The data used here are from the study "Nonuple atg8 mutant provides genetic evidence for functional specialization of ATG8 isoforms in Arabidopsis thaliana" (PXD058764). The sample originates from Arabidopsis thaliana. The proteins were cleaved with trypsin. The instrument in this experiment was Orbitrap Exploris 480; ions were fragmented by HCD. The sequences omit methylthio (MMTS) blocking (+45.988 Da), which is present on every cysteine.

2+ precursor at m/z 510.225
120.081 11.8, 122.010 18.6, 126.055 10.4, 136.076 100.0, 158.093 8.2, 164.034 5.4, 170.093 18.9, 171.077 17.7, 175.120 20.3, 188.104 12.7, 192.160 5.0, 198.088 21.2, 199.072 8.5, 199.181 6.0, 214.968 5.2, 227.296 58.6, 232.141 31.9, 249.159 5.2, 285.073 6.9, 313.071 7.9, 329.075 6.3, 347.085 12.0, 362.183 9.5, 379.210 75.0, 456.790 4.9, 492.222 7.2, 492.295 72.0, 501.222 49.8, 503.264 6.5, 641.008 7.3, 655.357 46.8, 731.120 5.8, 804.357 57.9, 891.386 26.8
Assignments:
- 175.120: y1
- 232.141: y2
- 379.210: y3
- 492.295: y4
- 655.357: y5
- 804.357: y6
- 891.386: y7
- 158.093: y1-NH3
- 362.183: y3-NH3
- 198.088: b2-H2O
- 199.072: b2-NH3
- 347.085: b3-H2O
- 188.104: a2
- 501.222: p-H2O++
- 285.073: internal CY-CO
- 313.071: internal CY
- 120.081: imm(F)
- 136.076: imm(Y)
Sequence: QSCYLFGR
Match probability: 99%
Modified residues: only the fixed ones; Chemical formula: C44H66N12O12S2; Matched intensity: 75%; Bonds covered: 7 of 7; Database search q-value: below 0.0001; Order not fixed by the main ion series: none